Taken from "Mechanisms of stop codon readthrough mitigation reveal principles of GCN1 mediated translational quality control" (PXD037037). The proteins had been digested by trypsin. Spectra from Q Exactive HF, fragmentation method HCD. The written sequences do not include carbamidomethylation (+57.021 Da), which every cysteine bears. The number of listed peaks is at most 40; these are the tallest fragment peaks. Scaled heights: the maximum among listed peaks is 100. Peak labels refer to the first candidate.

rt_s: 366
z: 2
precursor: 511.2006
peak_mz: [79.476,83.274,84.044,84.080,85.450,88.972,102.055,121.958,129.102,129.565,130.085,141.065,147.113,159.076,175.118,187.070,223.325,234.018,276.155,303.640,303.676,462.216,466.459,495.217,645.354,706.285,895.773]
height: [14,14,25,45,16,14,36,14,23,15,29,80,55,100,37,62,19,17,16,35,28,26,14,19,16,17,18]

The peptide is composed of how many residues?
Residue count: 9.

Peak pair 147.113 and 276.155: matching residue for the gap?
The spacing comes out at 129.042. That corresponds to glutamate (E), residue mass 129.043.

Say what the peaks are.
y1 +K = 147.113, y2 +E = 276.155, y4 +GE = 462.216, y6 +DE = 706.285, b2 +GE = 187.070, y1-H2O = 129.102, y1-NH3 = 130.085, a2 = 159.076, imm. E-H2O = 84.044, imm. K-NH3 = 84.080, imm. E = 102.055

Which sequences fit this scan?
GEEDEGEEK
Posterior probability: 99%

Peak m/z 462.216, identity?
m/z 462.216 is labelled y4, which refers to the last 4 residues (GEEK), charge 1+.

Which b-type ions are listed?
b2.

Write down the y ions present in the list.
y1, y2, y4 and y6.

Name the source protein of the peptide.
Zinc finger protein 771 (ZNF771, Q7L3S4, Homo sapiens), residues 25 to 33.